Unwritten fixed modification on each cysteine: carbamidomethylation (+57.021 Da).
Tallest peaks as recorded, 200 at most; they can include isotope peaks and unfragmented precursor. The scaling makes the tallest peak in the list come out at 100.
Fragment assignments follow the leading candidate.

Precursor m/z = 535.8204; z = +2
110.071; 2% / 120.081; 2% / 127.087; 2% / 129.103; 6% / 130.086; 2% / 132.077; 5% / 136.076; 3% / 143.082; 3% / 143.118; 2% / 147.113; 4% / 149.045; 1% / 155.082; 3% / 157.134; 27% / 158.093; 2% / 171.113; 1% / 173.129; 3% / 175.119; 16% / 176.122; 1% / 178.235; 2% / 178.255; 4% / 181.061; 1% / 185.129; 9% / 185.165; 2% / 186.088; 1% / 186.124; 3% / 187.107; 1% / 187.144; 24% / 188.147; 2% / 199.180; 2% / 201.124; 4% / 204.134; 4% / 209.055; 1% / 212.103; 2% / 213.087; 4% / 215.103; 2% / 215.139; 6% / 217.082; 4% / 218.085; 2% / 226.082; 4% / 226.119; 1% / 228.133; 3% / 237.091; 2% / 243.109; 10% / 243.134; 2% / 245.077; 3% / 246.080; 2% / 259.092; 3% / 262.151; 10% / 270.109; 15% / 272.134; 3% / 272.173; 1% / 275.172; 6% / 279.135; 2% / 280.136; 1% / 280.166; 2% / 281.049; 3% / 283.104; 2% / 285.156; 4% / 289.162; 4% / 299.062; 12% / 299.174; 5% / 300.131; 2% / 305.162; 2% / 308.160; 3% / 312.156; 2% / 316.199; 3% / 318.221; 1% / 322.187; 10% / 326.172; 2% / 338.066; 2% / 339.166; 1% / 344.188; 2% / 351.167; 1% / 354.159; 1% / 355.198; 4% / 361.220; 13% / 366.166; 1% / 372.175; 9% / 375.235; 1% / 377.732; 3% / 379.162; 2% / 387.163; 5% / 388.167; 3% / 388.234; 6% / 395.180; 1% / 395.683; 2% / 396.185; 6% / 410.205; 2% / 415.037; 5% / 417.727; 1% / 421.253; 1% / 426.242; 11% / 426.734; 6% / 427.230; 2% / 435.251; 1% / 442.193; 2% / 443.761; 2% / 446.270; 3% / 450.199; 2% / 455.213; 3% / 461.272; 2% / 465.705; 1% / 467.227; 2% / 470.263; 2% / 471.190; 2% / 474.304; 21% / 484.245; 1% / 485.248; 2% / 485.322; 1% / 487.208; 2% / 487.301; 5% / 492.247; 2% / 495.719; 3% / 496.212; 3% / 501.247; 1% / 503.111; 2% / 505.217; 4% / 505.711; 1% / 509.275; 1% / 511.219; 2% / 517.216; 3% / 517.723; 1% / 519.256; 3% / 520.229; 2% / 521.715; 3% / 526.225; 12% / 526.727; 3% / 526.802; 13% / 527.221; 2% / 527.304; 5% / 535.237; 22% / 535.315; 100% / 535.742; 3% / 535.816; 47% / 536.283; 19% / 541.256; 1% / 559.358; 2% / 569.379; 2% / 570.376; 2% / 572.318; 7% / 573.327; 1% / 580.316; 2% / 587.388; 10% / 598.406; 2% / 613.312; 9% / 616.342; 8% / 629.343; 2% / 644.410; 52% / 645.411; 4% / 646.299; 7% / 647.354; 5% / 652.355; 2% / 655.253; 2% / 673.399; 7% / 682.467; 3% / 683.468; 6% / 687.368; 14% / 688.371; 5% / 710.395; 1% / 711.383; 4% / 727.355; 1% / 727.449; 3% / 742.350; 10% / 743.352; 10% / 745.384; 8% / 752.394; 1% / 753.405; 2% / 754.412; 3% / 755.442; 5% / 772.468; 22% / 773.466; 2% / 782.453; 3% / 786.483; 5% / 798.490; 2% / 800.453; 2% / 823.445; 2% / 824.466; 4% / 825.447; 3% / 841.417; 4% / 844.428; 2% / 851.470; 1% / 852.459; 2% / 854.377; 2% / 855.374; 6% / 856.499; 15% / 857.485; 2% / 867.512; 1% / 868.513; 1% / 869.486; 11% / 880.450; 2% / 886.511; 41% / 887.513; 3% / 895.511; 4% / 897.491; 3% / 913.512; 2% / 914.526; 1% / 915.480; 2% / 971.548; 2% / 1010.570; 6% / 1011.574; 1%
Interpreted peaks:
157.134,a2
158.093,y1-NH3
175.119,y1
176.122,y1 isotope
185.129,b2
262.151,y2
299.174,b3
300.131,internal NQG
361.220,y3
377.732,y7-H2O^2+
410.205,b4-NH3
427.230,b4
435.251,y8-NH3^2+
443.761,y8^2+
467.227,b5-NH3
474.304,y4
535.816,prec^2+
569.379,y5-H2O
587.388,y5
644.410,y6
645.411,y6 isotope
755.442,y7-NH3
772.468,y7
773.466,y7 isotope
869.486,y8-NH3
886.511,y8
887.513,y8 isotope
Ranking:
1. ALNQGLLVSR - high
PTMs: none; Molecular formula: C46H83N15O14; Monoisotopic mass: 1069.6244 Da; Explained intensity: 30%; Backbone bonds with an ion: 8 of 9; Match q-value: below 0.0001; Observed mass: 1069.626 Da; Stretches of unproven order: A1-L2
Further peaks fit a co-eluting peptide: ETVEGAFYR, charge 2, m/z 536.26; its peaks: y3 485.248, y5 613.312, y6 742.350, y7 841.417

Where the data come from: Organism(s): Moorella thermoacetica ATCC 39073. Experimental condition: strain: ATCC 39073. For digestion, trypsin was used. Fragmentation was carried out by HCD, with Orbitrap Fusion Lumos as the instrument.